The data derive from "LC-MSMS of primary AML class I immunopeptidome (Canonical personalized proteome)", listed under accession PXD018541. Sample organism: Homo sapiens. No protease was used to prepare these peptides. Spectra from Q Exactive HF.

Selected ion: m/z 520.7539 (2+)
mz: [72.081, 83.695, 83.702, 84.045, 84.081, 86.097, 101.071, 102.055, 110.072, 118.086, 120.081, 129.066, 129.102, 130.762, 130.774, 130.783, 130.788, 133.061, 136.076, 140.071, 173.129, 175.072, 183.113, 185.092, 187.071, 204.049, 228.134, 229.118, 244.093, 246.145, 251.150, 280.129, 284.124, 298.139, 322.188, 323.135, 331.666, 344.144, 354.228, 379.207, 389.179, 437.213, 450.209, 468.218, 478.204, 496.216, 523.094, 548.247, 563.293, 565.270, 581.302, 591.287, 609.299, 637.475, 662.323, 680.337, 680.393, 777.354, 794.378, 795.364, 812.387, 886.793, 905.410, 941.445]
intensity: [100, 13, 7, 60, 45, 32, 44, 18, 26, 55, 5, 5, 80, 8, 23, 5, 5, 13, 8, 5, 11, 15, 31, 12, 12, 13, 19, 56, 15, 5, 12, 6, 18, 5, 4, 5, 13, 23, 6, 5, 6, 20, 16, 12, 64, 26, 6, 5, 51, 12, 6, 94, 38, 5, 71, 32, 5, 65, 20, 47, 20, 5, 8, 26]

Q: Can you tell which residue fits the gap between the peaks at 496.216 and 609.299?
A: The peaks are 113.083 apart, matching leucine or isoleucine (L/I) with residue mass 113.084.

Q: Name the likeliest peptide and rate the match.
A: ETQHIADQV
Probability: 0.99

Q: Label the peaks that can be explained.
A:
118.086 → y1
246.145 → y2
496.216 → b4
609.299 → b5
680.337 → b6
795.364 → b7
228.134 → y2-18
229.118 → y2-17
344.144 → y3-17
478.204 → b4-18
591.287 → b5-18
662.323 → b6-18
331.666 → b6-18(2+)
777.354 → b7-18
389.179 → b7-18(2+)
905.410 → b8-18
102.055 → a1
468.218 → a4
581.302 → a5
187.071 → AD internal
244.093 → DQ internal
251.150 → HI internal
322.188 → HIA internal
379.207 → QHI internal
437.213 → HIAD internal
72.081 → immonium V
84.045 → immonium E-18
86.097 → immonium L/I
101.071 → immonium Q
110.072 → immonium H

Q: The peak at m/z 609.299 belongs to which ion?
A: Ion: b5. m/z: 609.299. Corresponds to the first 5 residues (ETQHI), charge 1+.

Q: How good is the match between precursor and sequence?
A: We calculate m/z 520.7540, so the error is -0.2 ppm.